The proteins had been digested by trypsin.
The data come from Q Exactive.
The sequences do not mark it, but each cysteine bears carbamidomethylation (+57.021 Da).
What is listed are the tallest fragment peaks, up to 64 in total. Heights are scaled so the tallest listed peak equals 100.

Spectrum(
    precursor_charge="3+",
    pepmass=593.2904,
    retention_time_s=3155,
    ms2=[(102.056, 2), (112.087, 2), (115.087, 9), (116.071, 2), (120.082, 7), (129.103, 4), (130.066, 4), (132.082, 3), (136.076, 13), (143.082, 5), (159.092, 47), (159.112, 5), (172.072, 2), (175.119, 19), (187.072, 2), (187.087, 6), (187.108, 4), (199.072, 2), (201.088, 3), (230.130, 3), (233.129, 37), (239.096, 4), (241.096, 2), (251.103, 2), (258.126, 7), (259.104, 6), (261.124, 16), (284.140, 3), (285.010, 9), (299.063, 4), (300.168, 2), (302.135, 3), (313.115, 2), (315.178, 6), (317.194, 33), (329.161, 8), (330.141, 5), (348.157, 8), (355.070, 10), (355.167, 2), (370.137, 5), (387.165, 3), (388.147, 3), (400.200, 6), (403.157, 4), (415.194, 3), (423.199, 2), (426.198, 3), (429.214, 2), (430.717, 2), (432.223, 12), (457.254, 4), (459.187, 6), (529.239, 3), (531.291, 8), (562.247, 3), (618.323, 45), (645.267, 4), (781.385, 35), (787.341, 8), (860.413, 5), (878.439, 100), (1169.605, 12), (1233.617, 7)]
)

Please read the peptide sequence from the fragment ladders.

In neutral form, the 3+ precursor at m/z 593.2904 has a mass of 1776.849 Da.

y fragments, read from the C-terminus, starting with one water and one proton (19.018):
y1 175.119: +156.101 = R
y3 317.194: +142.075 = maybe A + A
y4 432.223: +115.029 = D
y5 531.291: +99.068 = V
y6 618.323: +87.032 = S
y7 781.385: +163.062 = Y
y8 878.439: +97.054 = P
From the end of the y ladder to the whole peptide (MH+): 899.42 = a stretch of undetermined residues

b ladder from the N-terminus, baseline proton = 1.007:
b2 143.082: +142.075 = maybe A + A
b3 329.161: +186.079 = W
b4 400.200: +71.039 = A
b5 529.239: +129.039 = E
b 787.341: +258.102 = maybe E + E

The complement of y 878.439 lies 113.08 from b 787.341: L/I

The steps fix [142.075]WAE[258.102]LPYSVD[142.075]R, where a mass stands for residues that they leave open. L = Leu or Ile.

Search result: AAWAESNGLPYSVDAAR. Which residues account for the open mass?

Gap 142.075 -> AA (142.074)
Gap 258.102 -> SNG (258.096)
Gap 142.075 -> AA (142.074)
Total: 1776.843 Da calculated, 1776.849 Da from the precursor.

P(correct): 0.99
Labelled peaks:
102.056: imm. E
112.087: imm. R-NH3
115.087: a2
136.076: imm. Y
143.082: b2
159.092: imm. W
159.112: int SV-CO
172.072: int NG
175.119: y1
187.072: int DA
187.108: int SV
201.088: int AE
230.130: int AW-CO
233.129: int PY-CO
241.096: int SNG-H2O
251.103: int YS
258.126: int AW
259.104: int SNG
261.124: int PY
300.168: y3-NH3
302.135: int SVD
317.194: y3
329.161: b3
348.157: int PYS
387.165: int WAE
388.147: int ESNG
400.200: b4
415.194: y4-NH3
430.717: y8-H2O++
432.223: y4
529.239: b5
531.291: y5
618.323: y6
781.385: y7
787.341: b8
878.439: y8